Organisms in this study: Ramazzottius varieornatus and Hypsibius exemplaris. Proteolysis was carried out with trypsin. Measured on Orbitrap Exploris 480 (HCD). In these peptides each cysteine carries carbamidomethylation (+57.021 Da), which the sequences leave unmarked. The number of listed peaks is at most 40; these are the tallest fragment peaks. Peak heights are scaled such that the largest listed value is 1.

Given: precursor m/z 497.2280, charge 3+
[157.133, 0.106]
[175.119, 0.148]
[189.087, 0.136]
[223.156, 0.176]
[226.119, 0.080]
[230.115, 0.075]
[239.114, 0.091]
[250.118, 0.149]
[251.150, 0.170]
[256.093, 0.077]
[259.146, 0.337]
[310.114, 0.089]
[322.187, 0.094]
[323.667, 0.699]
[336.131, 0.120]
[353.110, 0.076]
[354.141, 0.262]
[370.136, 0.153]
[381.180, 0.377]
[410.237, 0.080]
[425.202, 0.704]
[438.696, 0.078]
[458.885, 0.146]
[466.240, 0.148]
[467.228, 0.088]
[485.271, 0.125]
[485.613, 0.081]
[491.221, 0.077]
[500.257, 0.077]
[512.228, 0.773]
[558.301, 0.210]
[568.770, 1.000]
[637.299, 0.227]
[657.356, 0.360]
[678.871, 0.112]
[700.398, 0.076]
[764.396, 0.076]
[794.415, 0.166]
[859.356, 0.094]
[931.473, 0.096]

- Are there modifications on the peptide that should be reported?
  No.

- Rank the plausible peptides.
  DTHLFDDEGRER, secure, 99%

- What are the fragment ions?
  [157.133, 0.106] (?)
[175.119, 0.148] (y1)
[189.087, 0.136] (a2)
[223.156, 0.176] (HL-CO internal)
[226.119, 0.080] (?)
[230.115, 0.075] (?)
[239.114, 0.091] (TH internal)
[250.118, 0.149] (?)
[251.150, 0.170] (HL internal)
[256.093, 0.077] (?)
[259.146, 0.337] (y4++)
[310.114, 0.089] (?)
[322.187, 0.094] (?)
[323.667, 0.699] (y5++)
[336.131, 0.120] (b3-H2O)
[353.110, 0.076] (?)
[354.141, 0.262] (b3)
[370.136, 0.153] (?)
[381.180, 0.377] (y6++)
[410.237, 0.080] (?)
[425.202, 0.704] (y10+++)
[438.696, 0.078] (y7++)
[458.885, 0.146] (y11+++)
[466.240, 0.148] (?)
[467.228, 0.088] (b4)
[485.271, 0.125] (?)
[485.613, 0.081] (?)
[491.221, 0.077] (prec-H2O+++)
[500.257, 0.077] (y4-NH3)
[512.228, 0.773] (y8++)
[558.301, 0.210] (?)
[568.770, 1.000] (y9++)
[637.299, 0.227] (y10++)
[657.356, 0.360] (?)
[678.871, 0.112] (?)
[700.398, 0.076] (?)
[764.396, 0.076] (?)
[794.415, 0.166] (?)
[859.356, 0.094] (y7-NH3)
[931.473, 0.096] (?)